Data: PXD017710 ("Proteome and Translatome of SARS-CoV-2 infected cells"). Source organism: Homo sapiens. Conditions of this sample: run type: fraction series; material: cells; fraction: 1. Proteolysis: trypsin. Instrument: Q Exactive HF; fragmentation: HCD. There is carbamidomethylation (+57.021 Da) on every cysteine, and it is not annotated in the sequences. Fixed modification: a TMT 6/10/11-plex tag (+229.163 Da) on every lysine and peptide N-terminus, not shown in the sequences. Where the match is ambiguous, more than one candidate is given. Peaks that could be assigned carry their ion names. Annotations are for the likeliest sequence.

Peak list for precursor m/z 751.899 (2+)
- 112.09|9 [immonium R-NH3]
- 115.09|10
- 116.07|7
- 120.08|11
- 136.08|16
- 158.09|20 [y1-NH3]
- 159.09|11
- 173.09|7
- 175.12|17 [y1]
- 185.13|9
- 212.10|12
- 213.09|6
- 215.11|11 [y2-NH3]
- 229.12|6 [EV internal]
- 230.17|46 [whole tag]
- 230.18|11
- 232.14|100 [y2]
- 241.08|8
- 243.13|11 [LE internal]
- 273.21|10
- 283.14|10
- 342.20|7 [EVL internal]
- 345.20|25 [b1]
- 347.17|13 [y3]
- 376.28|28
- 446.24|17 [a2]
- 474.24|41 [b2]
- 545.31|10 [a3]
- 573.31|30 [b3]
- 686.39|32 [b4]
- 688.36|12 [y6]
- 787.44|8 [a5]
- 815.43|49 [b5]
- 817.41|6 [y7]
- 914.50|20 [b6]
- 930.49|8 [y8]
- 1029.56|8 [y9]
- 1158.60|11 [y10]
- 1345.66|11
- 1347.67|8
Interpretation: DEVLEVLEDGR - 99%
Molecular formula: C61[13C]4H108N15[15N]O24; Calculated monoisotopic mass: 1501.7827 Da; Matched intensity: 75%; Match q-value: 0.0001; Source protein: Epidermal growth factor receptor kinase substrate 8-like protein 2 (EPS8L2, Q9H6S3); Taxon: Homo sapiens; Measured neutral mass: 1501.783 Da; Stretches of unproven order: L7-E8